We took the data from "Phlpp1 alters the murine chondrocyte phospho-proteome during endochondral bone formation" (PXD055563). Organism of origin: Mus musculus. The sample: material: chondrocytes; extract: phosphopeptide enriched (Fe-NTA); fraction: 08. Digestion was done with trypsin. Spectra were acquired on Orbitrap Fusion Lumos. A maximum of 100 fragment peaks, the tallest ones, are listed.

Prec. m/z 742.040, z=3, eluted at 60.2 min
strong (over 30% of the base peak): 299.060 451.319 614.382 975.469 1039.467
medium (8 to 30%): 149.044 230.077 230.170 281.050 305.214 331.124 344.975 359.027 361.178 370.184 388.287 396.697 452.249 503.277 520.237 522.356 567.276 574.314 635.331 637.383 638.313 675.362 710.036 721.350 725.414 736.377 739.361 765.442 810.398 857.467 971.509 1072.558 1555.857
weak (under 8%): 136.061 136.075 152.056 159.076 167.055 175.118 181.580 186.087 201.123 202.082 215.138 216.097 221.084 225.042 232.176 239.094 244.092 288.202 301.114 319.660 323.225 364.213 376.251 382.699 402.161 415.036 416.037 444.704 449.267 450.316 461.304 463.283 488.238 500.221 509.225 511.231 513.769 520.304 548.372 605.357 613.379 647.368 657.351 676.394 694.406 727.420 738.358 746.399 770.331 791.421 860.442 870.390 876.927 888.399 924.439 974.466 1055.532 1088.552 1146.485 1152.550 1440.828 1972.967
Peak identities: 451.319 y1 | 614.382 y2 | 857.467 y4 | 971.509 y5 | 1072.558 y6 | 452.249 b1 | 567.276 b2 | 638.313 b3 | 739.361 b4 | 810.398 b5 | 924.439 b6 | 1039.467 b7 | 1152.550 b8 | 725.414 y3-NH3 | 1055.532 y6-NH3 | 503.277 b2-CH4SO | 574.314 b3-CH4SO | 675.362 b4-CH4SO | 721.350 b4-H2O | 746.399 b5-CH4SO | 860.442 b6-CH4SO | 975.469 b7-CH4SO | 1088.552 b8-CH4SO | 186.087 int AN | 202.082 int ND-CO | 215.138 int IT | 216.097 int TN | 230.077 int ND | 244.092 int DQ | 301.114 int AND | 331.124 int TND | 402.161 int TAND | 136.075 immonium Y | 305.214 tag ion
Candidate sequences:
#1 [TMTpro]-M[Oxidation]DATANDITNDQYK[TMTpro], probability 99%
Theoretical neutral mass: 2223.0975 Da; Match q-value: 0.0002; Source protein: Protein disulfide-isomerase A4 (Pdia4, P08003); Location: 576-589; Observed mass: 2223.098 Da